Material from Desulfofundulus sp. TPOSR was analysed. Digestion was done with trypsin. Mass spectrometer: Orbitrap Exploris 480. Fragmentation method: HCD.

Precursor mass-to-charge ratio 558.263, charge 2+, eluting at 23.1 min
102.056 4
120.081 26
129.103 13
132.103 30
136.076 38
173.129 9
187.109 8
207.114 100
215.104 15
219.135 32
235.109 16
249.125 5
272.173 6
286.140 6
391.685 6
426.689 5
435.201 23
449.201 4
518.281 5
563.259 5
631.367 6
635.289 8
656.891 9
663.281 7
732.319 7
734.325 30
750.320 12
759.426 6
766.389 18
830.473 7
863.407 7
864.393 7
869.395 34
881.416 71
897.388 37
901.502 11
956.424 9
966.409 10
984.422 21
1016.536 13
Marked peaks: y1 +L (132.10), y2 +S (219.14), y7 (766.39), y8 +D (881.42), b2 +SF (235.11), b5 +DGR (563.26), b7 +GN (734.33), b8 +Y (897.39), b8++ (449.20), b9 +S (984.42), y8-H2O (863.41), y8-NH3 (864.39), b9-H2O (966.41), a2 (207.11), a8 (869.40), a9 (956.42), F immonium (120.08), Y immonium (136.08)
What it could be:
1) SFDGRGNYSL	99%
Chemical formula: C48H70N14O17 | Calculated monoisotopic mass: 1114.5043 Da | Share of listed intensity explained: 72% | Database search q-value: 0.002 | From protein: Large ribosomal subunit protein uL5 (rplE, A0A1M6G908) | Precursor neutral mass: 1114.511 Da | Peptide ends: one end was not made by the enzyme | Stretches of unproven order: S1-F2, G4-R5, G6-N7